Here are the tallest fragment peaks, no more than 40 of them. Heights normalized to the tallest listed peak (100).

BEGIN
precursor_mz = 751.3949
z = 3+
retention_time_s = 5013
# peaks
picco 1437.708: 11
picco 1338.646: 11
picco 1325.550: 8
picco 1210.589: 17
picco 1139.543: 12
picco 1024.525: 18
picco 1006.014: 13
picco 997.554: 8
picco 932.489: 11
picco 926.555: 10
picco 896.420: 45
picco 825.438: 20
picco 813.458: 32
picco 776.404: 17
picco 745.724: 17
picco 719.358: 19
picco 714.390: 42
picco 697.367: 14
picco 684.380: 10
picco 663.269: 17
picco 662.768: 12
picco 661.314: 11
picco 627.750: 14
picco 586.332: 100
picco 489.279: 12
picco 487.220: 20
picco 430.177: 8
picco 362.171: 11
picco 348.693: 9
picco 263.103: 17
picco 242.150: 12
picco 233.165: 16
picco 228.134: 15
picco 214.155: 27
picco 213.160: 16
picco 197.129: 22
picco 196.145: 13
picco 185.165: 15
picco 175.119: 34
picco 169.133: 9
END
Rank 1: QLFDVVIVQADKPNFFTDR
How sure: 0.99
Other contenders: nothing close
Calculated mass: 2251.1637 Da
Precursor mass error: -0.4 ppm
Organism: Mus musculus
Fragment annotation:
175.119 y1
896.420 y7
1024.525 y8
1139.543 y9
1210.589 y10
1338.646 y11
1437.708 y12
719.358 y12^2
825.438 y14^2
932.489 y16^2
1006.014 y17^2
242.150 b2
661.314 y11-NH3^2
487.220 b4-NH3
684.380 b6-H2O
214.155 a2
745.724 p-NH3^3
185.165 int VI-CO
213.160 int VI
228.134 int VQ
263.103 int FD
362.171 int FDV

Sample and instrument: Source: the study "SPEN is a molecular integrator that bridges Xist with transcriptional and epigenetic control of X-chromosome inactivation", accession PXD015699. The sample is from Mus musculus. Conditions of this sample: material: nuclear extract; extract: GFP-trap immunoprecipitate. The peptides come from proteins digested with trypsin. Mass spectrometer: Q Exactive HF-X. Fragmentation method: HCD.